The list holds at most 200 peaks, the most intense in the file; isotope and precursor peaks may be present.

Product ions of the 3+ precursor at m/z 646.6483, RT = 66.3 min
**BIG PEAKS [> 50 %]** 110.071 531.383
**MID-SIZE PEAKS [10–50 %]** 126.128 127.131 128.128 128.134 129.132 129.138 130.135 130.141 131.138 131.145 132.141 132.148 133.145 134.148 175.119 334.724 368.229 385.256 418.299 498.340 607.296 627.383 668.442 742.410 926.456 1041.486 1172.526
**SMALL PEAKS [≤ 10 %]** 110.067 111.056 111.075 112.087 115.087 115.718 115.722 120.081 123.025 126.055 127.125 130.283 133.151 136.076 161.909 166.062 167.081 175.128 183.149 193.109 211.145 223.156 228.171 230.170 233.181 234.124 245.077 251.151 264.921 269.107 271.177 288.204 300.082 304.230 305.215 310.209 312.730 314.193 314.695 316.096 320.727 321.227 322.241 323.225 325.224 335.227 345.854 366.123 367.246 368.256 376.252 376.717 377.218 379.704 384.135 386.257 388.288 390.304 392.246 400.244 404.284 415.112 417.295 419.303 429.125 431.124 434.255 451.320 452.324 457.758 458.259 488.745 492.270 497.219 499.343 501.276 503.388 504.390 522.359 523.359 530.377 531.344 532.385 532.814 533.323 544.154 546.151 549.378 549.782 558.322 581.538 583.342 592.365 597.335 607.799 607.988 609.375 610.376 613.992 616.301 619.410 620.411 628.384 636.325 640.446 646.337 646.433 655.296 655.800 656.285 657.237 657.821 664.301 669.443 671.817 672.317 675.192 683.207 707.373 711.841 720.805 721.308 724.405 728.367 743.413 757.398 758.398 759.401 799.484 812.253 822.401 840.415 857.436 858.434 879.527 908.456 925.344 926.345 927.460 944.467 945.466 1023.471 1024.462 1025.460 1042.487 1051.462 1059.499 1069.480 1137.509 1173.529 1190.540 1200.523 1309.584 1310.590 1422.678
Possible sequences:
  [TMTpro]-LLHMDS[Phospho]DDEIPIR, probability 0.99
Mods: a TMTpro tag on the N-terminus and phosphorylation on S6 | Species: Homo sapiens | Observed mass: 1936.923 Da | Order taken from the database: none
Assigned peaks: immonium H = 110.071, immonium H M+1 = 111.075, immonium R-17 = 112.087, reporter ion = 126.128, reporter ion = 127.125, reporter ion = 127.131, reporter ion = 128.128, reporter ion = 128.134, reporter ion = 129.132, reporter ion = 129.138, reporter ion = 130.135, reporter ion = 130.141, reporter ion = 131.138, reporter ion = 131.145, reporter ion = 132.141, reporter ion = 132.148, reporter ion = 133.145, reporter ion = 133.151, reporter ion = 134.148, y1 = 175.119, int IP-28 = 183.149, int IP = 211.145, int LH-28 = 223.156, int DE = 245.077, int LH = 251.151, int HM = 269.107, y2-17 = 271.177, y2 = 288.204, whole tag = 305.215, y5(2+) = 314.193, y5(2+) M+1 = 314.695, b3(2+) = 334.724, b3(2+) M+1 = 335.227, y3-18 = 367.246, y3-17 = 368.229, int HMD = 384.135, y3 = 385.256, y3 M+1 = 386.257, a1 = 390.304, b4(2+) = 400.244, b1 = 418.299, b1 M+1 = 419.303, b5(2+) = 457.758, b5(2+) M+1 = 458.259, b6-98(2+) = 492.270, int LHMD = 497.219, y4 = 498.340, y4 M+1 = 499.343, a2 = 503.388, a2 M+1 = 504.390, b2 = 531.383, b2 M+1 = 532.385, b7-98(2+) = 549.782, b8-98(2+) = 607.296, b8-98(2+) M+1 = 607.799, y5-18 = 609.375, y5-18 M+1 = 610.376, precursor-98(3+) = 613.992, y5 = 627.383, y5 M+1 = 628.384, a3 = 640.446, y11-98(2+) = 655.296, y11-98(2+) M+1 = 655.800, b8(2+) = 656.285, b3 = 668.442, b3 M+1 = 669.443, b9-98(2+) = 671.817, b9-98(2+) M+1 = 672.317, y12-98(2+) = 711.841, b9(2+) = 720.805, b9(2+) M+1 = 721.308, y6-18 = 724.405, b10-98(2+) = 728.367, y6 = 742.410, y6 M+1 = 743.413, b4 = 799.484, y7-17 = 840.415, y7 = 857.436, y7 M+1 = 858.434, y8-98 = 926.456, y8-98 M+1 = 927.460, y9-98 = 1041.486, y9-98 M+1 = 1042.487, y10-98 = 1172.526, y10-98 M+1 = 1173.529, y11-98 = 1309.584, y11-98 M+1 = 1310.590, y12-98 = 1422.678

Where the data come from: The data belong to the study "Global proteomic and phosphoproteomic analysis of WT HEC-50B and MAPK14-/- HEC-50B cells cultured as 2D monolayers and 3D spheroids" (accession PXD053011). Source organism: Homo sapiens. Sample conditions: strain: HEC-50B; material: cells; time: 12 days culture; extract: phosphopeptides (Fe-NTA enrichment); mixed conditions: wild type and MAPK14 knockout, 2D monolayer and 3D spheroid; fraction: 2. Protein cleavage by trypsin. MS/MS on Orbitrap Exploris 480, fragmentation by HCD.